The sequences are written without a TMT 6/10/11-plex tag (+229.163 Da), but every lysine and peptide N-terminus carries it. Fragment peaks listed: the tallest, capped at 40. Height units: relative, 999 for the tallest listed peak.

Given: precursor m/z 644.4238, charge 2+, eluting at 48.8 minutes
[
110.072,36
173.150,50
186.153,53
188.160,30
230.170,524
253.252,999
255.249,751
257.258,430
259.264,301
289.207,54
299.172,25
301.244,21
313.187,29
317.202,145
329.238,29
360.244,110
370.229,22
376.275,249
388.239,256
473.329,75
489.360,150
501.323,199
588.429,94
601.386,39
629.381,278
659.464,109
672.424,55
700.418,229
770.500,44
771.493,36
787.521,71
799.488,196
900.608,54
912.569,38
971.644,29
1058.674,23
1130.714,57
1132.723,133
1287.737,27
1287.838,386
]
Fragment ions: 376.28 [y1+], 489.36 [y2+], 588.43 [y3+], 659.46 [y4+], 787.52 [y5+], 900.61 [y6+], 971.64 [y7+], 317.20 [b1+], 388.24 [b2+], 501.32 [b3+], 629.38 [b4+], 700.42 [b5+], 799.49 [b6+], 912.57 [b7+], 770.50 [y5-NH3+], 370.23 [b2-H2O+], 289.21 [a1+], 360.24 [a2+], 473.33 [a3+], 601.39 [a4+], 672.42 [a5+], 771.49 [a6+], 1287.84 [p+], 299.17 [internal QAV], 313.19 [internal AIQ], 230.17 [cleaved tag]
Proposed peptide: SAIQAVIK
Match probability: 99%
PTMs: only the fixed ones
Theoretical neutral mass: 1286.8328 Da
Precursor error: +0.2 ppm
Intensity explained: 54%
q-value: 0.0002
Source protein: Phospholipase A-2-activating protein (KIW84_074342, A0A9D4ZXX3)
Residues: 147-154
Taxon: Pisum sativum

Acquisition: Taxonomy: Lathyrus oleraceus subsp. oleraceus. Sample conditions: material: seed protein isolate. Proteolytic enzyme: trypsin. The mass spectrometer was Q Exactive.